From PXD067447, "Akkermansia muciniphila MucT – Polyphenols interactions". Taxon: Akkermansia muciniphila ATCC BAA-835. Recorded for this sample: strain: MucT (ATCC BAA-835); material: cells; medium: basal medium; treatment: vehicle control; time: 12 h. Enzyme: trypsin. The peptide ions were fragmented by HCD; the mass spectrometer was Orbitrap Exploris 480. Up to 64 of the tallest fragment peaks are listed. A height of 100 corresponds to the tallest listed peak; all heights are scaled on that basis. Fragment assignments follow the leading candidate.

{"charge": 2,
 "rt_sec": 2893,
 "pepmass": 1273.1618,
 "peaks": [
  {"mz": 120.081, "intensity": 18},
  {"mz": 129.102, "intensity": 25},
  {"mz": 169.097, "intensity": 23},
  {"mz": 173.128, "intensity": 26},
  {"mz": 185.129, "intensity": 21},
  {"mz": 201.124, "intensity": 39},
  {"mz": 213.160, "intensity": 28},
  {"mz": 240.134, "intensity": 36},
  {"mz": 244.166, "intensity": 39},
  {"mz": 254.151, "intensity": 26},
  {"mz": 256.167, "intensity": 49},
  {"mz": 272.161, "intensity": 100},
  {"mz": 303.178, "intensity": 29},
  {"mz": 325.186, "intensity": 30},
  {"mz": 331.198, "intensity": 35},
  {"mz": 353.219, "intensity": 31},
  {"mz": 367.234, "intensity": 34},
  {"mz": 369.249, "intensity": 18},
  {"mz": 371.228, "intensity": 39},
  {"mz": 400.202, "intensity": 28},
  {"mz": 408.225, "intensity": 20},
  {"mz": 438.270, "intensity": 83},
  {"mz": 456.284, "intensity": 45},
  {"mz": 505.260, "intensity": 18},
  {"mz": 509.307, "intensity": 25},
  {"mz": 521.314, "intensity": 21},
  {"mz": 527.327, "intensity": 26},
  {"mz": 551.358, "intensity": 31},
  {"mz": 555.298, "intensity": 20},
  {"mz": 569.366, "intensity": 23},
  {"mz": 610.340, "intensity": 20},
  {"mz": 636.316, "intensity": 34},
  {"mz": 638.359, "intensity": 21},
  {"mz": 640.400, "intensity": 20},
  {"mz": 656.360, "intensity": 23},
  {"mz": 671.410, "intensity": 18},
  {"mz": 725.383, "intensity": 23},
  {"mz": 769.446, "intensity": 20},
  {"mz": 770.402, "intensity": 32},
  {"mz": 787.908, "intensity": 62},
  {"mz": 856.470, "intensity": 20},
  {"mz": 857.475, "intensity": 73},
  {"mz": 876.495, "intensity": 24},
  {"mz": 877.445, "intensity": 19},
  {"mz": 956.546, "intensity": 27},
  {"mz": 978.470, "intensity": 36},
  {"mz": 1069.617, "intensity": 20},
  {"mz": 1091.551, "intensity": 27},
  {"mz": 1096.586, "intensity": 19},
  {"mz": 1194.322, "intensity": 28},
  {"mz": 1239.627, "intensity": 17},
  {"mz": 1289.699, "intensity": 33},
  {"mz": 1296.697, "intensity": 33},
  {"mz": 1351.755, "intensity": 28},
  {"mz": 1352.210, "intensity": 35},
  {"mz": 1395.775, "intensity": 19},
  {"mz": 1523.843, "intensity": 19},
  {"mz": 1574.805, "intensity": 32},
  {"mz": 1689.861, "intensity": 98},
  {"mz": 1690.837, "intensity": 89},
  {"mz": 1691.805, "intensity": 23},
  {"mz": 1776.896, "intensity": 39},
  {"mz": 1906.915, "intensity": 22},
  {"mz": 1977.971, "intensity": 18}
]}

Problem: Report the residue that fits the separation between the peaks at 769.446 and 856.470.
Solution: Delta = 87.024; match: serine (S) (residue mass 87.032).

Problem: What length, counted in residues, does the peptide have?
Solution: Peptide length = 25 residues.

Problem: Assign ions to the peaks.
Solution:
244.166	y2
331.198	y3
671.410	y6
857.475	y8
956.546	y9
1069.617	y10
1289.699	y12
1689.861	y16
1776.896	y17
185.129	b2
256.167	b3
369.249	b4
456.284	b5
569.366	b6
640.400	b7
769.446	b8
856.470	b9
129.102	y1-H2O
1574.805	y15-H2O
787.908	y15-H2O++
438.270	b5-H2O
551.358	b6-H2O
254.151	int(ALS-H2O)
272.161	int(ALS)

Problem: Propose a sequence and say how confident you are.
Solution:
* ALALSLAESPECAGYLVGENILSPK: 99%

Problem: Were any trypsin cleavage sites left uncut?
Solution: None present.

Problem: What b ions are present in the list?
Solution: b2, b3, b4, b5, b6, b7, b8 and b9.

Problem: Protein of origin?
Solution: Dihydrolipoamide acetyltransferase component of pyruvate dehydrogenase complex (Amuc_0885, B2UQI3), residues 262 to 286.